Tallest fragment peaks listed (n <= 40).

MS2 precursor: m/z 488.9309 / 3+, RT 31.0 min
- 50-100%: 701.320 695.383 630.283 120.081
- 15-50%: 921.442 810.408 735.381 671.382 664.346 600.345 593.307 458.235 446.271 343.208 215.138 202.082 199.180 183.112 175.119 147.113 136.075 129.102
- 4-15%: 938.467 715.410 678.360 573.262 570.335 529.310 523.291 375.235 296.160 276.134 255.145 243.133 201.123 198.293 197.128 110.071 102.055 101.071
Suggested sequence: ILSNVQDPNHSIK
Confidence in the match: 0.85
Modifications: none | Source protein: Ge1_WD40 domain-containing protein (A0A3Q0KLN6) | Organism: Schistosoma mansoni | Neutral mass: 1463.771 Da
Interpreted peaks: 101.07 immonium Q, 110.07 immonium H, 129.10 y1-H2O, 147.11 y1, 199.18 a2, 678.36 y6-NH3, 695.38 y6, 810.41 y7, 921.44 y8-NH3, 938.47 y8

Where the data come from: The sample was obtained from Schistosoma mansoni. Sample conditions: material: esophageal fragment of adult worm; time: adult, 45 days after mouse infection. The protease here was trypsin. The mass spectrometer was Q Exactive HF.